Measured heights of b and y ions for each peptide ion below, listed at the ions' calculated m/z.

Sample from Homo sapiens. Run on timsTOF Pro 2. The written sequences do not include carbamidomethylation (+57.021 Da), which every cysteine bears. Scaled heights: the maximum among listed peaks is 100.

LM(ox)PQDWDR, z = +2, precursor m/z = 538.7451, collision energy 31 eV
261.127 | 34 (b2)
476.225 | 34 (y3)
591.252 | 37 (y4)
719.311 | 61 (y5)
816.363 | 100 (y6)
963.399 | 38 (y7)

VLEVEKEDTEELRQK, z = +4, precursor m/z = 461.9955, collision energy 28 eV
216.140 | 49 (y3(2+))
431.272 | 33 (y3)
544.357 | 35 (y4)
574.283 | 85 (y9(2+))
638.331 | 100 (y10(2+))
651.309 | 46 (b11(2+))
673.399 | 49 (y5)
698.408 | 32 (b6)
702.852 | 33 (y11(2+))
752.386 | 37 (y12(2+))
802.442 | 33 (y6)
816.907 | 45 (y13(2+))
827.451 | 16 (b7)
903.489 | 18 (y7)
1018.516 | 15 (y8)
1147.559 | 31 (y9)

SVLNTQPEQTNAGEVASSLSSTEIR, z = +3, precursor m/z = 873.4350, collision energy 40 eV
346.682 | 97 (y6(2+))
515.282 | 56 (b5)
575.309 | 100 (y11(2+))
605.325 | 54 (y5)
643.341 | 45 (b6)
692.357 | 40 (y6)
805.441 | 34 (y7)
892.473 | 39 (y8)
979.505 | 32 (y9)
988.482 | 96 (y19(2+))
1050.543 | 11 (y10)

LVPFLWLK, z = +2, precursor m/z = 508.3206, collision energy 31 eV
260.197 | 34 (y2)
446.276 | 40 (y3)
559.360 | 37 (y4)
706.429 | 46 (y5)
803.481 | 100 (y6)
902.550 | 27 (y7)

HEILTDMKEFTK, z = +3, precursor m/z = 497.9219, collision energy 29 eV
267.109 | 50 (b2)
326.687 | 74 (y5(2+))
380.193 | 44 (b3)
395.229 | 25 (y3)
493.277 | 47 (b4)
500.244 | 41 (y8(2+))
524.271 | 67 (y4)
549.268 | 44 (b9(2+))
622.803 | 45 (b10(2+))
652.366 | 29 (y5)
709.352 | 100 (b6)
783.407 | 23 (y6)
840.392 | 21 (b7)
898.434 | 26 (y7)
999.482 | 25 (y8)

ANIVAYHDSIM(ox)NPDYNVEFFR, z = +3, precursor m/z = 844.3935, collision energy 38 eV
299.171 | 84 (b3)
322.187 | 71 (y2)
469.256 | 57 (y3)
469.277 | 46 (b5)
542.775 | 75 (b10(2+))
593.780 | 82 (y9(2+))
598.298 | 44 (y4)
616.292 | 27 (b11(2+))
632.340 | 32 (b6)
650.801 | 57 (y10(2+))
673.314 | 52 (b12(2+))
697.367 | 38 (y5)
724.319 | 89 (y11(2+))
779.354 | 76 (b14(2+))
811.410 | 52 (y6)
884.426 | 54 (b8)
950.420 | 44 (y15(2+))
971.458 | 55 (b9)
974.473 | 24 (y7)
1031.962 | 85 (b18(2+))
1067.470 | 66 (y17(2+))
1084.542 | 46 (b10)
1089.500 | 40 (y8)
1186.553 | 34 (y9)
1231.578 | 100 (b11)
1300.596 | 5 (y10)
1345.620 | 58 (b12)

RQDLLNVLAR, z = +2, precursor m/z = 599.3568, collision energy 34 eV
246.156 | 100 (y2)
285.167 | 44 (b2)
359.240 | 45 (y3)
400.194 | 55 (b3)
572.352 | 72 (y5)
626.362 | 59 (b5)
685.436 | 73 (y6)
740.405 | 56 (b6)
798.520 | 58 (y7)
839.473 | 37 (b7)
952.557 | 41 (b8)
1023.595 | 25 (b9)
1041.605 | 37 (y9)

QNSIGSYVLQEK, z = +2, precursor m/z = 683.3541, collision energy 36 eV
517.298 | 50 (y4)
616.366 | 100 (y5)
779.430 | 42 (y6)
923.483 | 47 (y8)
962.494 | 26 (b9)
1036.567 | 24 (y9)
1123.599 | 52 (y10)

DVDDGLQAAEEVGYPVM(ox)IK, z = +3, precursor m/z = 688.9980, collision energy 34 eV
215.103 | 21 (b2)
302.180 | 21 (y5(2+))
330.130 | 8 (b3)
407.232 | 9 (y3)
445.157 | 10 (b4)
461.757 | 16 (y8(2+))
502.178 | 27 (b5)
506.301 | 13 (y4)
603.353 | 100 (y5)
615.262 | 32 (b6)
626.318 | 9 (y11(2+))
725.866 | 9 (y13(2+))
743.321 | 25 (b7)
766.417 | 21 (y6)
810.919 | 8 (y15(2+))
814.358 | 26 (b8)
823.438 | 71 (y7)
885.395 | 11 (b9)
922.507 | 13 (y8)
1014.437 | 10 (b10)
1051.549 | 10 (y9)
1143.480 | 4 (b11)
1180.592 | 11 (y10)
1242.548 | 4 (b12)
1251.629 | 8 (y11)
1322.666 | 8 (y12)
1462.633 | 5 (b14)

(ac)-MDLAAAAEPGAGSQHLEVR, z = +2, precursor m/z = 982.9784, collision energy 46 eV
289.085 | 74 (b2)
402.169 | 95 (b3)
403.230 | 100 (y3)
473.206 | 70 (b4)
544.244 | 85 (b5)
615.281 | 93 (b6)
653.373 | 53 (y5)
686.318 | 49 (b7)
781.432 | 44 (y6)
815.360 | 55 (b8)
925.485 | 52 (y8)
1150.596 | 81 (y11)
1279.639 | 29 (y12)
1421.713 | 36 (y14)